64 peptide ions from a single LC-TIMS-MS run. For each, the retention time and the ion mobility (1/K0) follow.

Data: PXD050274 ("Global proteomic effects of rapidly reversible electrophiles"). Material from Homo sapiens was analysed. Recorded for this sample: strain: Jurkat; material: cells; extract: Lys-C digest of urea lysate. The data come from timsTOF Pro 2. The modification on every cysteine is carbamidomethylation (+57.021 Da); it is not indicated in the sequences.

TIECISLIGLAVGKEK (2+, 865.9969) RT 38.9 min; 1/K0 = 1.183
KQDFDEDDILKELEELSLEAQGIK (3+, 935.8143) RT 51.2 min; 1/K0 = 1.018
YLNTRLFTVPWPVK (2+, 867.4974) RT 42.2 min; 1/K0 = 1.114
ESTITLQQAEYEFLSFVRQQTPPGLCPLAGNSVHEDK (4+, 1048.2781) RT 53.0 min; 1/K0 = 1.104
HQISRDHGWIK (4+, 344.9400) RT 16.5 min; 1/K0 = 0.703
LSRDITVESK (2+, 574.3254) RT 18.2 min; 1/K0 = 0.890
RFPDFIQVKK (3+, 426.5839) RT 28.5 min; 1/K0 = 0.742
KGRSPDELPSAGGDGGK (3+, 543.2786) RT 15.9 min; 1/K0 = 0.858
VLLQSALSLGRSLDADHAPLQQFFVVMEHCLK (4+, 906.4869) RT 51.4 min; 1/K0 = 1.116
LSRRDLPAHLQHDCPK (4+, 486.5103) RT 18.3 min; 1/K0 = 0.823
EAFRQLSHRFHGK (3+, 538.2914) RT 17.9 min; 1/K0 = 0.806
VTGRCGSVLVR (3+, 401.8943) RT 18.3 min; 1/K0 = 0.737
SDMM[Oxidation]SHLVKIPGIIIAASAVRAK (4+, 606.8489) RT 38.4 min; 1/K0 = 0.911
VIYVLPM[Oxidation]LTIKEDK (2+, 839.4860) RT 37.5 min; 1/K0 = 1.171
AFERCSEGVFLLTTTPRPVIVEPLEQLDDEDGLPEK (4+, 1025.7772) RT 44.6 min; 1/K0 = 0.959
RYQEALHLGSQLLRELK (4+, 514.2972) RT 34.8 min; 1/K0 = 0.808
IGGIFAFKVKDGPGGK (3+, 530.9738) RT 30.2 min; 1/K0 = 0.809
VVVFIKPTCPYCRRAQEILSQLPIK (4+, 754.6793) RT 39.6 min; 1/K0 = 0.971
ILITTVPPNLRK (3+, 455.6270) RT 29.7 min; 1/K0 = 0.708
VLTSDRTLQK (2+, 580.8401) RT 17.0 min; 1/K0 = 0.902
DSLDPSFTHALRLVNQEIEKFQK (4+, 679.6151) RT 45.6 min; 1/K0 = 0.903
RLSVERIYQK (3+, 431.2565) RT 20.7 min; 1/K0 = 0.760
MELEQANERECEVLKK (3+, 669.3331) RT 23.0 min; 1/K0 = 0.907
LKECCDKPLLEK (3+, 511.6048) RT 18.6 min; 1/K0 = 0.846
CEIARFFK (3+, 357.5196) RT 28.7 min; 1/K0 = 0.713
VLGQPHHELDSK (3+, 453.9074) RT 15.6 min; 1/K0 = 0.798
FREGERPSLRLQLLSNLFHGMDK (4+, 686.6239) RT 39.0 min; 1/K0 = 0.965
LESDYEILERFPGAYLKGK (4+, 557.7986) RT 38.3 min; 1/K0 = 0.840
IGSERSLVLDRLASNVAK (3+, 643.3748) RT 30.2 min; 1/K0 = 0.961
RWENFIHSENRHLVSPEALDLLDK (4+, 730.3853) RT 35.4 min; 1/K0 = 0.938
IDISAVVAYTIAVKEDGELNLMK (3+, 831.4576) RT 50.1 min; 1/K0 = 1.081
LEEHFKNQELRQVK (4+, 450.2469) RT 18.9 min; 1/K0 = 0.763
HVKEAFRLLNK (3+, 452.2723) RT 21.2 min; 1/K0 = 0.774
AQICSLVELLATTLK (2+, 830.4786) RT 55.4 min; 1/K0 = 1.120
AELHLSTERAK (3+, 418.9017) RT 17.1 min; 1/K0 = 0.750
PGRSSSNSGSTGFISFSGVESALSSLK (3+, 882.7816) RT 45.0 min; 1/K0 = 1.004
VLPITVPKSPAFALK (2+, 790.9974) RT 37.2 min; 1/K0 = 1.108
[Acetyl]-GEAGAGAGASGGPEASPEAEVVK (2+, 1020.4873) RT 27.5 min; 1/K0 = 1.241
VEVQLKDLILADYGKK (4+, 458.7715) RT 36.2 min; 1/K0 = 0.780
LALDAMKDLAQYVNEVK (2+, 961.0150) RT 44.9 min; 1/K0 = 1.238
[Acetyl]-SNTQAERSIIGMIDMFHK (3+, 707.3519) RT 46.6 min; 1/K0 = 0.960
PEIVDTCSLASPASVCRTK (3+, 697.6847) RT 28.3 min; 1/K0 = 0.982
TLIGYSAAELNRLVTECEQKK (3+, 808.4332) RT 38.6 min; 1/K0 = 1.059
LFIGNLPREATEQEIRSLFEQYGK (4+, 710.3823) RT 44.7 min; 1/K0 = 0.982
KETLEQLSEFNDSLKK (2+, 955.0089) RT 28.8 min; 1/K0 = 1.135
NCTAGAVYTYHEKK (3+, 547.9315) RT 16.9 min; 1/K0 = 0.859
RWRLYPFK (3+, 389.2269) RT 29.2 min; 1/K0 = 0.737
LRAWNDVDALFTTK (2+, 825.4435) RT 38.2 min; 1/K0 = 1.075
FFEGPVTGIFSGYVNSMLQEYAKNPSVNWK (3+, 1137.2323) RT 54.3 min; 1/K0 = 1.087
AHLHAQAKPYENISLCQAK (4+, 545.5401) RT 21.6 min; 1/K0 = 0.879
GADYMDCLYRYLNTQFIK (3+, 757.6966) RT 47.7 min; 1/K0 = 0.934
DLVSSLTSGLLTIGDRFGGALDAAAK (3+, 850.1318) RT 56.7 min; 1/K0 = 1.112
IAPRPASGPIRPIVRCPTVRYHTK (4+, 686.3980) RT 21.6 min; 1/K0 = 0.981
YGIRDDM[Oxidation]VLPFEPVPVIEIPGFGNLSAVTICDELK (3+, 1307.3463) RT 55.6 min; 1/K0 = 1.169
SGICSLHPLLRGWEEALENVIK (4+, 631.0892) RT 48.6 min; 1/K0 = 0.917
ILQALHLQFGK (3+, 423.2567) RT 34.1 min; 1/K0 = 0.801
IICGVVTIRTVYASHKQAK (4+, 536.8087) RT 38.2 min; 1/K0 = 0.838
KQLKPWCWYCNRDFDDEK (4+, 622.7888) RT 29.1 min; 1/K0 = 0.913
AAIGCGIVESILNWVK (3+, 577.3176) RT 56.4 min; 1/K0 = 0.873
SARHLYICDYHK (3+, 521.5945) RT 18.6 min; 1/K0 = 0.826
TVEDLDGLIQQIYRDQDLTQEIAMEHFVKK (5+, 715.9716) RT 49.0 min; 1/K0 = 0.899
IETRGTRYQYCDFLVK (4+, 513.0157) RT 28.5 min; 1/K0 = 0.863
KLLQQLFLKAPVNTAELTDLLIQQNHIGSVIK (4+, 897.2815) RT 46.8 min; 1/K0 = 1.121
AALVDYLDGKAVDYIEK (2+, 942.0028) RT 39.7 min; 1/K0 = 1.161